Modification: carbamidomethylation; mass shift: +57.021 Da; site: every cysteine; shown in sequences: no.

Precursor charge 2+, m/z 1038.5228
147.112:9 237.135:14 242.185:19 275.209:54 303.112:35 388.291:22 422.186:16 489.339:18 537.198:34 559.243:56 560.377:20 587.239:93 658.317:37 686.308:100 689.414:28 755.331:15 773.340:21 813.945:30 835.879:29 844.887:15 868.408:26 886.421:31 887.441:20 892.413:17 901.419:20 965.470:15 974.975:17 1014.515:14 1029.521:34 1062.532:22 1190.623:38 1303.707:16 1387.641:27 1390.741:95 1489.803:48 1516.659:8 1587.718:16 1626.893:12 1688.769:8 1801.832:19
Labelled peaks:
147.112,y1
237.135,internal HV
242.185,internal IK
275.209,y2
303.112,b3
388.291,y3
489.339,y4
559.243,a5
560.377,y5
587.239,b5
658.317,a6
686.308,b6
689.414,y6
755.331,b7-H2O
773.340,b7
813.945,y14²⁺
835.879,b15-H2O²⁺
844.887,b15²⁺
868.408,b8-H2O
886.421,b8
892.413,b16-H2O²⁺
901.419,b16²⁺
965.470,b17²⁺
1014.515,b9
1029.521,p-H2O²⁺
1062.532,y9
1190.623,y10
1303.707,y11
1387.641,b12
1390.741,y12
1489.803,y13
1516.659,b13
1587.718,b14
1626.893,y14
1688.769,b15
1801.832,b16
First choice: MGNFHVSIKEEDEATLKK
How sure: almost certain
Elemental formula: C90H146N24O30S
Monoisotopic mass: 2075.0357 Da
Matched intensity: 93%
Bond coverage: 13 of 17
Source protein: Antifreeze protein (MXAN_5582, Q1D0V2)
Position in protein: 216-233
Species: Myxococcus xanthus
Order taken from the database: M1-N3, E10-D12

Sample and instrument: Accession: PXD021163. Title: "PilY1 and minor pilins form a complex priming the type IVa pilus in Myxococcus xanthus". Sample organism: Myxococcus xanthus DK 1622. Experimental condition: strain: DK1622 derivative. Proteolysis was carried out with trypsin. Instrument of acquisition: Q Exactive.